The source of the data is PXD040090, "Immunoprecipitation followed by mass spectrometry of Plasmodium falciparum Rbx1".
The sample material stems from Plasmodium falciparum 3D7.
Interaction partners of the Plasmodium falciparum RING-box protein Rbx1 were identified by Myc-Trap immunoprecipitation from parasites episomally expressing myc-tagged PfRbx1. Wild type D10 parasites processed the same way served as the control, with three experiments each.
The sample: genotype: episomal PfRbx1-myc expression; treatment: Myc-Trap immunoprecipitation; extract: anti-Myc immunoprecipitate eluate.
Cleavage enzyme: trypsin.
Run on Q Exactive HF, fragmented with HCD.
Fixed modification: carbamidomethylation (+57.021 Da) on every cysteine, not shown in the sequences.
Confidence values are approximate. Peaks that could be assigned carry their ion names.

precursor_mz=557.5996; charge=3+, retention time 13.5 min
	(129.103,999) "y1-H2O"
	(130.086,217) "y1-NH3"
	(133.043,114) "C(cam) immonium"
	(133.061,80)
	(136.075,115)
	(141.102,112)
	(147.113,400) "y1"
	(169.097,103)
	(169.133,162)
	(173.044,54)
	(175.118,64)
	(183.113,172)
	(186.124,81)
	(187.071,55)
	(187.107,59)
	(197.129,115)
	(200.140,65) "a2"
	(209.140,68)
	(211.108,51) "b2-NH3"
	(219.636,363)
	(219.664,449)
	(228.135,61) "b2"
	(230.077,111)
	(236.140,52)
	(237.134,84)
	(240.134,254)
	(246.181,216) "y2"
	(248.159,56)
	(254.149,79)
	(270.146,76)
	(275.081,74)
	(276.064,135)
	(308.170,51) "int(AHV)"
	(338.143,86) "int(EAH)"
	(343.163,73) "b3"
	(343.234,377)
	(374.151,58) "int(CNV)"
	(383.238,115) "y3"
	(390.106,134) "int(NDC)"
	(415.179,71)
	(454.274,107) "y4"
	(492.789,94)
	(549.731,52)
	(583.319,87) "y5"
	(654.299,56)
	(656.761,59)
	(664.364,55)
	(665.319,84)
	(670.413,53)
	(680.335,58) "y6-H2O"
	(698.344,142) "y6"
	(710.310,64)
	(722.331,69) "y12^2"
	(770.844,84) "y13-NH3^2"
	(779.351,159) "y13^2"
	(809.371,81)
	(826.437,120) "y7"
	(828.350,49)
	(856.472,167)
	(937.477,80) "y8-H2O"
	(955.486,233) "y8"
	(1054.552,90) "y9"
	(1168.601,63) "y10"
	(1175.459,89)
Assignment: INDCNVEKDEAHVK
Confidence: 99%
Other possibilities: none
Modifications: only the fixed ones | Formula: C68H111N21O26S | Calculated monoisotopic mass: 1669.7730 Da | Error: +2.4 ppm | Matched intensity: 48% | Bonds covered: 13 of 13 | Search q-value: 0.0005 | From protein: Merozoite surface protein 1 (MSP1, Q8I0U8) | Stretches of unproven order: none